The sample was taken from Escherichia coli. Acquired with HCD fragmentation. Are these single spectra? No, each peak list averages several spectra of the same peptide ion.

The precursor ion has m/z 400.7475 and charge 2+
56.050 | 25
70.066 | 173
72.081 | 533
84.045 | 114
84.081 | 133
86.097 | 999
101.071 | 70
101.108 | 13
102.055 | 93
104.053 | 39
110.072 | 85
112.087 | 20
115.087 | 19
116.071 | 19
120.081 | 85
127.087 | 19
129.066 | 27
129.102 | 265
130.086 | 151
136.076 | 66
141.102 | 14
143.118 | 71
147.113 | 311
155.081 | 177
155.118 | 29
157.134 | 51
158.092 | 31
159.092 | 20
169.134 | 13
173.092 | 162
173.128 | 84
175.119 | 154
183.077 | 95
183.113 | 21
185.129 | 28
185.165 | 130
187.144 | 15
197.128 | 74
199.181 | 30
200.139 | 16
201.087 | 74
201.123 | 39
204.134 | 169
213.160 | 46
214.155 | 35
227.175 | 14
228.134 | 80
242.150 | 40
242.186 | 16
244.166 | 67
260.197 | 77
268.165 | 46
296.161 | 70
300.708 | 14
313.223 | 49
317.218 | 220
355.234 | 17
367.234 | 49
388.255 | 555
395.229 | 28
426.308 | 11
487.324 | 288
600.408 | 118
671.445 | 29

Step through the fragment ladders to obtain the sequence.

For the precursor at m/z 400.7475 in charge state 2+, the neutral mass is 799.480 Da.

The y series is read from the C-terminus and starts from water plus a proton (19.018):
y1 147.113: +128.095 = K
y2 260.197: +113.084 = L/I
y3 317.218: +57.021 = G
y4 388.255: +71.037 = A
y5 487.324: +99.069 = V
y6 600.408: +113.084 = L/I
y7 671.445: +71.037 = A
Step from the final y ion to the whole peptide (MH+): 129.04 = E

For the matched peptide, EALVAGLK, the calculated mass is 799.480 Da. These steps cannot tell L from I.

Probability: 99%
Fragment ions:
72.081	Imm-V
84.045	Imm-E-H2O
84.081	Imm-K-NH3
86.097	Imm-L/I
101.071	int(AG-CO)
101.108	Imm-K
102.055	a1
129.066	int(AG)
129.102	y1-H2O
130.086	y1-NH3
147.113	y1
157.134	int(AL-CO)
173.092	a2
183.077	b2-H2O
185.129	int(AL)
185.165	int(LV-CO)
201.087	b2
213.160	int(LV)
228.134	int(VAG)
242.150	int(AGL)
242.186	y2-H2O
244.166	y5^2+
260.197	y2
296.161	b3-H2O
300.708	y6^2+
317.218	y3
355.234	int(ALVA)
388.255	y4
395.229	b4-H2O
487.324	y5
600.408	y6
671.445	y7